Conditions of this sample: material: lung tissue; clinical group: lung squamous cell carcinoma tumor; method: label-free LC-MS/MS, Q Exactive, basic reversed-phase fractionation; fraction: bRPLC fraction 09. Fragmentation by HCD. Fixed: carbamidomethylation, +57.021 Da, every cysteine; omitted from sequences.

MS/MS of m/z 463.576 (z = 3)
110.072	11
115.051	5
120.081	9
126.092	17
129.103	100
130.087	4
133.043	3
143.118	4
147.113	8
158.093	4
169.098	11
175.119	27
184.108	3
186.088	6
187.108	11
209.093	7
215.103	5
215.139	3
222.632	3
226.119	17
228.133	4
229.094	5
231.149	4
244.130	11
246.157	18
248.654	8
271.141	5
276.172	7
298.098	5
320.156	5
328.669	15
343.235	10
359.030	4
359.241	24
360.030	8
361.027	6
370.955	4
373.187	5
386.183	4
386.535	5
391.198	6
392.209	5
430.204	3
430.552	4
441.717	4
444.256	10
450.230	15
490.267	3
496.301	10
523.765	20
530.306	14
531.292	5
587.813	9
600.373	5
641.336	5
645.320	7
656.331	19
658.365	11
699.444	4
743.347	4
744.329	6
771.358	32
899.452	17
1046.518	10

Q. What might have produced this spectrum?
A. VDKFKDCHLAR (confidence 0.99)

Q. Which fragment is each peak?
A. 771.358 y6, 175.119 y1, 359.241 y3, 523.765 y8 2+, 656.331 y5, 246.157 y2, 899.452 y7, 450.230 y7 2+, 328.669 y5 2+, 187.108 a2, 110.072 H immonium, 244.130 internal DK, 1046.518 y8, 496.301 y4, 587.813 y9 2+, 120.081 F immonium, 248.654 y4 2+, 645.320 y10 2+, 276.172 internal KF, 391.198 internal DKF, 320.156 y5-NH3 2+, 392.209 y9 3+, 298.098 internal CH, 215.103 b2, 441.717 y7-NH3 2+, 386.183 y6 2+, 430.552 y10 3+, 158.093 y1-NH3, 133.043 C(cam) immonium, 490.267 b4